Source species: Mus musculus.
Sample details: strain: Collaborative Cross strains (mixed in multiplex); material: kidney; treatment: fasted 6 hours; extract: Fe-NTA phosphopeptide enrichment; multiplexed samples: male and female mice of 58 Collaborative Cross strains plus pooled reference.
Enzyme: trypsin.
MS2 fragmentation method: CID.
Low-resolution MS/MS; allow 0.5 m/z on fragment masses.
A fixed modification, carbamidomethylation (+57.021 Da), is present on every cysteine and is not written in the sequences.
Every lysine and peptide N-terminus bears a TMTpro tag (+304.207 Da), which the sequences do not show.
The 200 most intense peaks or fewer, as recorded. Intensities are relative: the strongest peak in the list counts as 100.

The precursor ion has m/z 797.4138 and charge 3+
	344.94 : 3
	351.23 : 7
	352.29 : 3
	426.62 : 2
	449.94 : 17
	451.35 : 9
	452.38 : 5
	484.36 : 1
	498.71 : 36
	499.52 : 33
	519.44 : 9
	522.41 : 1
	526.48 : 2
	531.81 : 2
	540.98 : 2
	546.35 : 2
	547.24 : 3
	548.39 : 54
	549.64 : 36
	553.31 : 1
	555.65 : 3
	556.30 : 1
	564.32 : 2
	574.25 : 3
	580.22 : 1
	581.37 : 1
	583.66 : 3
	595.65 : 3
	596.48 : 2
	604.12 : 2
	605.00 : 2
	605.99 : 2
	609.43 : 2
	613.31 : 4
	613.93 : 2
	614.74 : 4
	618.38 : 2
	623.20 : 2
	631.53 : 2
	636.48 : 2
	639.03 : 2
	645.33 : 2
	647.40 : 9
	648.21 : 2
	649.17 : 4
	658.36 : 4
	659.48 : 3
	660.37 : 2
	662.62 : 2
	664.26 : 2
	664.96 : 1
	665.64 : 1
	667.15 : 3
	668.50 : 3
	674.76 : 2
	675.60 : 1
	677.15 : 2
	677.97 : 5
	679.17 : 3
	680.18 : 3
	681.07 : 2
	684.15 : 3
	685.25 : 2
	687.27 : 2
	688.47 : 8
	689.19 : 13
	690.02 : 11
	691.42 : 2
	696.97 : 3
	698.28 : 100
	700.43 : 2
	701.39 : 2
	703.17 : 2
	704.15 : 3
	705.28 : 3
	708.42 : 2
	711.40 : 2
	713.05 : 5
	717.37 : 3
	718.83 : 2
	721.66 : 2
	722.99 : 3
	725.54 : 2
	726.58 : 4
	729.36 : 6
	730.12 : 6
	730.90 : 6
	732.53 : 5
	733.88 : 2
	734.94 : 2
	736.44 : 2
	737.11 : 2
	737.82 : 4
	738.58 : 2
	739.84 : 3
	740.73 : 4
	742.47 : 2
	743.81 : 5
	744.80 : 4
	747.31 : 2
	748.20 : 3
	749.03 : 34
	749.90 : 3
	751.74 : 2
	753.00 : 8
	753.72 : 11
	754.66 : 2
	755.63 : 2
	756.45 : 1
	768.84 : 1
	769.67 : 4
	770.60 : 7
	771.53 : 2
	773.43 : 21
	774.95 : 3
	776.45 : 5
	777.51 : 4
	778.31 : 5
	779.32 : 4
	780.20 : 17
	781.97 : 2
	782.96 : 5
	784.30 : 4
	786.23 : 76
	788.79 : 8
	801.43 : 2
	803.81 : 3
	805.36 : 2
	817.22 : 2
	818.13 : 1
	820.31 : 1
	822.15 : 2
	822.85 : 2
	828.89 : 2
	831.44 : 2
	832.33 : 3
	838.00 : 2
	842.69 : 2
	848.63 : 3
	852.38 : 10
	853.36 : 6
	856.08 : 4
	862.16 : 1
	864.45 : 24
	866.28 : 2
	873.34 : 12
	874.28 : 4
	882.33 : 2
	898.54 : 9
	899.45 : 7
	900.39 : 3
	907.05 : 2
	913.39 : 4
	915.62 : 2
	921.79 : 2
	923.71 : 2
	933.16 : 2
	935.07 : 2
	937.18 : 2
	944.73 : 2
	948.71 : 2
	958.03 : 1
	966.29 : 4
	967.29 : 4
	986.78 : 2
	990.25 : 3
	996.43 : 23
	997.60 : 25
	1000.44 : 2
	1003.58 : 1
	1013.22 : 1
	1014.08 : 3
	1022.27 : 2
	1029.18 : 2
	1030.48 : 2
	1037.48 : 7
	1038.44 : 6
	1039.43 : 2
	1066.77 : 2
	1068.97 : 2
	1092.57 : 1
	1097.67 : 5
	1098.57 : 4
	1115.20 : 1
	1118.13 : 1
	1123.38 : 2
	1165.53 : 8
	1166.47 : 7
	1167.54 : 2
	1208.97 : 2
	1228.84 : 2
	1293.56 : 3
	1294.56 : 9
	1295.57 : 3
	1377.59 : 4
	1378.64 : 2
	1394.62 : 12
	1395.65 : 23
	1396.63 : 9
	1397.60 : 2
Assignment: LLGTPT[+79.9663]EEQWPAMTK
Estimated confidence: long shot
Competing matches: LLGT[+79.9663]PTEEQWPAMTK, long shot
The peaks do not settle the modification site.
What each peak is for the first candidate: b5 at 786.23 | b7²⁺ at 548.39 | b4 at 689.19 | y10-H3PO4²⁺ at 753.72 | y8 at 1294.56 | y6²⁺ at 519.44 | y1 at 451.35 | y7 at 1165.53 | y6 at 1037.48 | y6 13C at 1038.44 | y8 13C at 1295.57